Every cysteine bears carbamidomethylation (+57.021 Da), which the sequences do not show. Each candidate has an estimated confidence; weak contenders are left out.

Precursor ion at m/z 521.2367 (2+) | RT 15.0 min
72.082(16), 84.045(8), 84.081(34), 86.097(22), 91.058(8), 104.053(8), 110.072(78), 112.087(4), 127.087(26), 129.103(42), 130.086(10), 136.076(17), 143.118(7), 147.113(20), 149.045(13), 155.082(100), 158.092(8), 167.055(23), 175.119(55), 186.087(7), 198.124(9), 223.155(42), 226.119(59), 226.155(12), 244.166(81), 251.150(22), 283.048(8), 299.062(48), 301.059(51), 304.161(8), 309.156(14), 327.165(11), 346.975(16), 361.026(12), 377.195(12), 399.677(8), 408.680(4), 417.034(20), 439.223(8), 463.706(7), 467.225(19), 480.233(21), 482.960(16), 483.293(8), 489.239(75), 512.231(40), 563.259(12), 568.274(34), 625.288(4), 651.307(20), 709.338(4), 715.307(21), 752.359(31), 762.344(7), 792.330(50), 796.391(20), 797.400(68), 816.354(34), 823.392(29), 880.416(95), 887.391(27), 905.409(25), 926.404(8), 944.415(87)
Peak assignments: {"y1": 175.119, "y2": 304.161, "y3": 467.225, "y4": 568.274, "y5": 715.307, "y6": 816.354, "y6^2": 408.680, "y7": 887.391, "y8": 944.415, "b2": 155.082, "b3": 226.119, "b4": 327.165, "y1-NH3": 158.092, "y5-CH4SO": 651.307, "y6-CH4SO": 752.359, "y6-H2O^2": 399.677, "y7-CH4SO": 823.392, "y8-CH4SO": 880.416, "y8-H2O": 926.404, "y8-H2O^2": 463.706, "b4-H2O": 309.156, "a2": 127.087, "a3": 198.124, "parent-CH4SO^2": 489.239, "parent-H2O^2": 512.231, "immonium E-H2O": 84.045, "immonium M": 104.053, "immonium R-NH3": 112.087, "immonium Y": 136.076}
Possible identities:
1) PGATM(+15.99)TYER (confidence 0.99)
Chemical formula: C43H68N12O16S; Precursor error: -0.8 ppm; Intensity explained: 51%; Bond coverage: 8 of 8; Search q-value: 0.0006; Neutral mass: 1040.459 Da; Order taken from the database: none

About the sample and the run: Organism: Methylocystis hydrogenophila. Sample conditions: strain: SC2; material: cells. Protein digestion was performed with trypsin. MS used: Q Exactive.